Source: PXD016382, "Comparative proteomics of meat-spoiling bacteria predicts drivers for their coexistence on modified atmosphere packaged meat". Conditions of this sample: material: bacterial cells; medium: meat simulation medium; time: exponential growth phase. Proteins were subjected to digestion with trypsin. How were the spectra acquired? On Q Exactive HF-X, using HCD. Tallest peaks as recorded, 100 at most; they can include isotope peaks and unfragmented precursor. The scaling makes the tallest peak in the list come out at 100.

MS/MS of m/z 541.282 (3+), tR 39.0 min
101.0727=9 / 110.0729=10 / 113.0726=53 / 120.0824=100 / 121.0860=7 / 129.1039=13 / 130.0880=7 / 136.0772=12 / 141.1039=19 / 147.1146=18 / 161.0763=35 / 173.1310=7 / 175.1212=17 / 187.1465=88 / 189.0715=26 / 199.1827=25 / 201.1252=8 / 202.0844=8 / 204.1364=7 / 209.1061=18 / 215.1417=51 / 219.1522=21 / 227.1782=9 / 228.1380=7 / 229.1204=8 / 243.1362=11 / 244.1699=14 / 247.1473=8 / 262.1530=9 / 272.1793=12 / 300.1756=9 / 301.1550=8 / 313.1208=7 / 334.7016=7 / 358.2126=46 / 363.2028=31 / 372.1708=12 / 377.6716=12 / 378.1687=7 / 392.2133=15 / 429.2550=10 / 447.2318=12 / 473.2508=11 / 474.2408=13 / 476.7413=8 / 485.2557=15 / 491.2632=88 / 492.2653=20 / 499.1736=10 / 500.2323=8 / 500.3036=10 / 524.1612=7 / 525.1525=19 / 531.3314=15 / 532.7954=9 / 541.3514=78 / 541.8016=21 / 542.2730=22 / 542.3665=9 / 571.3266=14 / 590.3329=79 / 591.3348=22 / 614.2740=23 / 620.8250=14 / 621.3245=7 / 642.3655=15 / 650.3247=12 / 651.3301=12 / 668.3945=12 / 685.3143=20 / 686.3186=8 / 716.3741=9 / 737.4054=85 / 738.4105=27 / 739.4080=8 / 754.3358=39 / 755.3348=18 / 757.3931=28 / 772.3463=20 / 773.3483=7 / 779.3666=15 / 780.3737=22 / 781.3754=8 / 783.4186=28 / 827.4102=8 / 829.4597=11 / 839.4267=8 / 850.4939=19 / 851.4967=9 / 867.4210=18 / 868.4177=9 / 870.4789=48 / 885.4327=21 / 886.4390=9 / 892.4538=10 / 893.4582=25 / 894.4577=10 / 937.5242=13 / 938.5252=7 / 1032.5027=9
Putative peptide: AHYQNASLFVQTSR
Probability: 99%
Elemental formula: C71H108N22O22
Calculated mass: 1620.8009 Da
Backbone bonds with an ion: 12 of 13
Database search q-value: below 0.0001
Measured neutral mass: 1620.824 Da
Order not shown by the fragments: A1-H2
Fragment ions:
m/z 175.1212: y1
m/z 262.1530: y2
m/z 363.2028: y3
m/z 491.2632: y4
m/z 590.3329: y5
m/z 737.4054: y6
m/z 850.4939: y7
m/z 937.5242: y8
m/z 209.1061: b2
m/z 372.1708: b3
m/z 500.2323: b4
m/z 614.2740: b5
m/z 685.3143: b6
m/z 772.3463: b7
m/z 885.4327: b8
m/z 1032.5027: b9
m/z 473.2508: y4-H2O
m/z 474.2408: y4-NH3
m/z 754.3358: b7-H2O
m/z 377.6716: b7-H2O^2
m/z 867.4210: b8-H2O
m/z 101.0727: immonium Q
m/z 110.0729: immonium H
m/z 120.0824: immonium F
m/z 136.0772: immonium Y
m/z 121.0860: immonium F 13C
m/z 492.2653: y4 13C
m/z 591.3348: y5 13C
m/z 686.3186: b6 13C
m/z 738.4105: y6 13C
m/z 739.4080: y6 13C2
m/z 755.3348: b7-H2O 13C
m/z 773.3483: b7 13C
m/z 851.4967: y7 13C
m/z 868.4177: b8-H2O 13C
m/z 886.4390: b8 13C
m/z 938.5252: y8 13C